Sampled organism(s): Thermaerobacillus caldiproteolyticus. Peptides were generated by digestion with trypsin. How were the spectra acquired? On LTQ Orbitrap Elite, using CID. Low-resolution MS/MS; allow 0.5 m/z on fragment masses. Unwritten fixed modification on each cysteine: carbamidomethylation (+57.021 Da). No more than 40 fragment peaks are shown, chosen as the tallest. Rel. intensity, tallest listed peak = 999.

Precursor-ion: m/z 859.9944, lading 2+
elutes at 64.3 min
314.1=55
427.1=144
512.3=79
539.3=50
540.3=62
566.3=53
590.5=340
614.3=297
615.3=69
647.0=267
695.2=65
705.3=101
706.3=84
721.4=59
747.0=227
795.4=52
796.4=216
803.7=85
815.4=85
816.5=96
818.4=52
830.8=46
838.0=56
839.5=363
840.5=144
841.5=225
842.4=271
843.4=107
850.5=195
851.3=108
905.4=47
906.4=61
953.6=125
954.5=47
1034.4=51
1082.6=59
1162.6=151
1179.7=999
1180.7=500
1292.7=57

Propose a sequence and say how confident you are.
ILAELPENPKPTIQR, 99%

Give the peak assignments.
  427.1 b4
  512.3 a5
  540.3 b5
  590.5 y10++
  614.3 y5
  615.3 y5 iso1
  647.0 y11++
  747.0 y13++
  803.7 y14++
  839.5 y7
  840.5 y7 iso1
  953.6 y8
  954.5 y8 iso1
  1082.6 y9
  1162.6 y10-NH3
  1179.7 y10
  1180.7 y10 iso1
  1292.7 y11

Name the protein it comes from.
DNA gyrase subunit B (gyrB, A0A7W0BX93), residues 562 to 576.

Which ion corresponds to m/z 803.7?
At m/z 803.7 the ion is y14++, which denotes the last 14 residues (LAELPENPKPTIQR), charge 2+.

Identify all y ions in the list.
y5, y7, y8, y9, y10, y11, y13 and y14.